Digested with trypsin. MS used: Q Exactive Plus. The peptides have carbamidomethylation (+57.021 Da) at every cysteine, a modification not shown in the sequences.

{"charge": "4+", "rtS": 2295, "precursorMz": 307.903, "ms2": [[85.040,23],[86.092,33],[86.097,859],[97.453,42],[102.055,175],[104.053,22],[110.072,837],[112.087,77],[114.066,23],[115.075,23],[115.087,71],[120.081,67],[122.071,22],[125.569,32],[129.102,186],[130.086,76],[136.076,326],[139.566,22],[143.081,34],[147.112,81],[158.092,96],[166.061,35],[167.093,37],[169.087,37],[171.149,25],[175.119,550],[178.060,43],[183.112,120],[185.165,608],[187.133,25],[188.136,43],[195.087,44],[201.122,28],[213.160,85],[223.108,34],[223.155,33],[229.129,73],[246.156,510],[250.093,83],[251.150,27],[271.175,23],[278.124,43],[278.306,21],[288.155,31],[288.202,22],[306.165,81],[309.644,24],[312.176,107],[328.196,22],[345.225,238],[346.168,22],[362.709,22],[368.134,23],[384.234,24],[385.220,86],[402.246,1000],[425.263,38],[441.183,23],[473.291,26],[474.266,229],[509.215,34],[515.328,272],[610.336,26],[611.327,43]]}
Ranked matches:
  M[+15.9949]GHYLHEVAR (prob. 0.75)
  MGH[+15.9949]YLHEVAR (prob. 0.20)
Observed mass: 1227.583 Da
What each peak is (first sequence): {"y1": 175.119, "y2": 246.156, "y3": 345.225, "y4": 474.266, "y5": 611.327, "y5 2+": 306.165, "y6 2+": 362.709, "y1-NH3": 158.092, "y2-NH3": 229.129, "y3-NH3": 328.196, "b3-CH4SO": 278.124, "internal GH-CO": 167.093, "internal GH": 195.087, "internal LH-CO": 223.155, "internal LH": 251.150, "imm(L/I)": 86.097, "imm(E)": 102.055, "imm(M)": 104.053, "imm(H)": 110.072, "imm(R-NH3)": 112.087, "imm(Y)": 136.076}